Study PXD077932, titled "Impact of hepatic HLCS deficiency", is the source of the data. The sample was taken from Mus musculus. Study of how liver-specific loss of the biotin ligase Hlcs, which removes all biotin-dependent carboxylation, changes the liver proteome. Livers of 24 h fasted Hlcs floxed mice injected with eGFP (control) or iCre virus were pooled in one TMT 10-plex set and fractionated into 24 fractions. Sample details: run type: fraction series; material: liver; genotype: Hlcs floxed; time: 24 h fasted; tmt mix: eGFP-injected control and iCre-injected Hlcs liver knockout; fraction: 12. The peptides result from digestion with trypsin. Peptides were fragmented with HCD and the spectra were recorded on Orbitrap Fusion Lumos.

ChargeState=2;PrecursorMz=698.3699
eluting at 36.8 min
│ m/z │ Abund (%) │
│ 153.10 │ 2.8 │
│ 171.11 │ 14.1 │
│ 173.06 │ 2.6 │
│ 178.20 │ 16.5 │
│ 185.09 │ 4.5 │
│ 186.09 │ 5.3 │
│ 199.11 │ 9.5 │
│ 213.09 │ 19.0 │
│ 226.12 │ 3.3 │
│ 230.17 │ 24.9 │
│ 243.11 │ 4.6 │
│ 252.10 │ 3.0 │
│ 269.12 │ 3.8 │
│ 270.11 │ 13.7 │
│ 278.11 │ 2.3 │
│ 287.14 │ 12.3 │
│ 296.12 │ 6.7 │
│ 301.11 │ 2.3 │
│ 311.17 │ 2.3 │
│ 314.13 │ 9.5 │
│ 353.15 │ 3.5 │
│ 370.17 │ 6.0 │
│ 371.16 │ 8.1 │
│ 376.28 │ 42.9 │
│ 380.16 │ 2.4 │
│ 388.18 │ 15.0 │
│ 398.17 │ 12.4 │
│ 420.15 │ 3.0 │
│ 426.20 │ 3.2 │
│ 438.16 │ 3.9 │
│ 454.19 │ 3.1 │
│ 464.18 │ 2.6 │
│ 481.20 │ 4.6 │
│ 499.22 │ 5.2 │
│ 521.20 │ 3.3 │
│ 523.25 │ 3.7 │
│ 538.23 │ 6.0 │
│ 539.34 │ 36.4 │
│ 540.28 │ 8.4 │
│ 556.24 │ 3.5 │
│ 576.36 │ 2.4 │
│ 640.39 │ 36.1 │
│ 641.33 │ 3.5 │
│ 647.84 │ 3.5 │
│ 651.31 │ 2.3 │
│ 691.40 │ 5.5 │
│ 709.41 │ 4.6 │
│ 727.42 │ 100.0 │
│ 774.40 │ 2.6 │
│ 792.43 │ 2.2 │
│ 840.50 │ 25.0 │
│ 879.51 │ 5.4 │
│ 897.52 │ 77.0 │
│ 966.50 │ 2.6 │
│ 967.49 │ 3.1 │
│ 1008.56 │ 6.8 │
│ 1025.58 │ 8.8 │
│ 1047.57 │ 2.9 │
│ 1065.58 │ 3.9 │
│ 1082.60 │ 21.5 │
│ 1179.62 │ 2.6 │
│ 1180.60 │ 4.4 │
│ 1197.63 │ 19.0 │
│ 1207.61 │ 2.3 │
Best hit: TPDGQGLSTYK[TMT6plex] 0.99
Formula: C58[13C]4H99N14[15N]O21
Calculated monoisotopic mass: 1394.7244 Da
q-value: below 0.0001
From protein: Proteasome adapter and scaffold protein ECM29 (Ecpas, Q6PDI5)
Location: 1052-1062
Organism: Mus musculus
Neutral mass: 1394.725 Da
Peaks accounted for: 171.11 a2; 173.06 int DG; 185.09 int PD-28; 186.09 int GQ; 199.11 b2; 213.09 int PD; 230.17 cleaved tag; 243.11 int GQG; 270.11 int PDG; 296.12 b3-18; 301.11 int DGQ; 314.13 b3; 353.15 b4-18; 371.16 b4; 376.28 y1; 398.17 int PDGQ; 481.20 b5-18; 499.22 b5; 538.23 b6-18; 539.34 y2; 556.24 b6; 640.39 y3; 647.84 y10(2+); 651.31 b7-18; 709.41 y4-18; 727.42 y4; 840.50 y5; 879.51 y6-18; 897.52 y6; 1008.56 y7-17; 1025.58 y7; 1065.58 y8-17; 1082.60 y8; 1179.62 y9-18; 1180.60 y9-17; 1197.63 y9